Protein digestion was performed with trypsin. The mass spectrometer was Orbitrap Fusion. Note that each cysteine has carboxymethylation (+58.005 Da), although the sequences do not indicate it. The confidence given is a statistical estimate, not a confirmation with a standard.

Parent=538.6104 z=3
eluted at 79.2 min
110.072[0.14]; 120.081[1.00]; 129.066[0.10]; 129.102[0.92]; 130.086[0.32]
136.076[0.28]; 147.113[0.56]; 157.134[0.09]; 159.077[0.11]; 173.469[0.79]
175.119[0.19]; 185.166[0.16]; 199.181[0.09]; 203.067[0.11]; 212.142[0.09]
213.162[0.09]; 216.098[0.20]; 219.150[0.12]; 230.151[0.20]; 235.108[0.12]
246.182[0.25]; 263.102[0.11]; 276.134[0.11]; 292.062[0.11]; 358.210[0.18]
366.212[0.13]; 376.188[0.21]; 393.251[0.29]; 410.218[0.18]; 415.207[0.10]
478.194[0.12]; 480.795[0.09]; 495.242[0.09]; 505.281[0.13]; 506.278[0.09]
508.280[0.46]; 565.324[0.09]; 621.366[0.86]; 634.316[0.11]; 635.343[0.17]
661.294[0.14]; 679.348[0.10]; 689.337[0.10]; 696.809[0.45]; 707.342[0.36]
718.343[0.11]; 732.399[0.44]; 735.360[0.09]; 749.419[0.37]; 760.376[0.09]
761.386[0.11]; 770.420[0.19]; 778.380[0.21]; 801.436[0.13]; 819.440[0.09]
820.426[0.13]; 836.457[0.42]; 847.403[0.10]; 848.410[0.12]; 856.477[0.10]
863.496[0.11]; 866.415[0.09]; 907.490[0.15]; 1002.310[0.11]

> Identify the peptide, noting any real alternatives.
* TKQFSDASQLDFVK - 0.99

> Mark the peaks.
F immonium = 120.081 | y1-H2O+ = 129.102 | y1-NH3+ = 130.086 | y1+ = 147.113 | internal-AS = 159.077 | internal-SD = 203.067 | b2-H2O+ = 212.142 | internal-SQ = 216.098 | b2+ = 230.151 | internal-FS = 235.108 | y2+ = 246.182 | internal-DF = 263.102 | internal-QF = 276.134 | b3+ = 358.210 | y6-H2O++ = 366.212 | internal-LDF = 376.188 | y3+ = 393.251 | y7-NH3++ = 410.218 | internal-QFSD = 478.194 | b4+ = 505.281 | y4+ = 508.280 | y5+ = 621.366 | a6+ = 679.348 | b6-H2O+ = 689.337 | b6+ = 707.342 | y6-NH3+ = 732.399 | y6+ = 749.419 | b7-H2O+ = 760.376 | b7+ = 778.380 | y7-NH3+ = 819.440 | y7+ = 836.457 | b8-H2O+ = 847.403 | y8+ = 907.490

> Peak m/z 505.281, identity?
The m/z 505.281 peak is b4+, meaning the first 4 residues (TKQF), charge 1+.

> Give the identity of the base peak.
At m/z 120.081 the ion is F immonium, which denotes the immonium ion of phenylalanine.